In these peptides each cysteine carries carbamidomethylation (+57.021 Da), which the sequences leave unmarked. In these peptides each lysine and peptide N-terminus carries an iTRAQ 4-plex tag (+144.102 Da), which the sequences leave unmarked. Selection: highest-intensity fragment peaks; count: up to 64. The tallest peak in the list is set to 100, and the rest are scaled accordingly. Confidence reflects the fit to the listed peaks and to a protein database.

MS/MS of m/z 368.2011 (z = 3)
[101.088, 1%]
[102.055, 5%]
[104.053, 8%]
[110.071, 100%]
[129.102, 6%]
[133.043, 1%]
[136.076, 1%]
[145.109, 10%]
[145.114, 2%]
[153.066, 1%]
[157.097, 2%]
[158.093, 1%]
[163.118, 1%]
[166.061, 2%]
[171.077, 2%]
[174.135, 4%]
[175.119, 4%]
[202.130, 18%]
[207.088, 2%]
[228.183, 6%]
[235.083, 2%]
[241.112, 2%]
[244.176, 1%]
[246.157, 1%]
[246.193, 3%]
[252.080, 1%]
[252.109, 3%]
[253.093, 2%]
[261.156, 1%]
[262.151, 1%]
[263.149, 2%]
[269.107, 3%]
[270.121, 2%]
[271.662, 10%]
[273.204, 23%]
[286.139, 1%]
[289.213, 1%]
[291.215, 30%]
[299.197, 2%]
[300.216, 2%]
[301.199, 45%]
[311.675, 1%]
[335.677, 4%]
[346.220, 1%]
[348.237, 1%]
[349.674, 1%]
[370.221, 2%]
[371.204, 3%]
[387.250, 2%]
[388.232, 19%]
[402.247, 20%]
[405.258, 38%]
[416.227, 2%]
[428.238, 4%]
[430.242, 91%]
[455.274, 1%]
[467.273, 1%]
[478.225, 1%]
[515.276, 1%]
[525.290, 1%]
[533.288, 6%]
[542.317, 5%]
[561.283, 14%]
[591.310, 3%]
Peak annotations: 102.055 = imm. E, 104.053 = imm. M, 110.071 = imm. H, 145.109 = tag ion, 174.135 = a1, 202.130 = b1, 241.112 = int(MH-CO), 252.109 = int(HN), 263.149 = y3-NH3^2+, 269.107 = int(MH), 271.662 = y3^2+, 273.204 = a2, 291.215 = y1, 301.199 = b2, 349.674 = b5^2+, 387.250 = y2-H2O, 388.232 = y2-NH3, 402.247 = a3, 405.258 = y2, 430.242 = b3, 525.290 = y3-NH3, 533.288 = a4, 542.317 = y3, 561.283 = b4
Leading candidate: GVEMHNK
How sure: 99%
Formula: C41[13C]6H79N13[15N]2O13S
Theoretical neutral mass: 1101.5844 Da
Precursor error: -2.7 ppm
Intensity explained: 85%
Backbone bonds with an ion: 6 of 6
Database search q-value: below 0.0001
Measured neutral mass: 1101.581 Da
Order taken from the database: none

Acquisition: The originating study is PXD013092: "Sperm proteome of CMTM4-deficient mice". The sample is from Mus musculus. Sample conditions: material: sperm; itraq mix: Cmtm4 knockout and wild type. Protein digestion was performed with trypsin. Spectrometer: Q Exactive.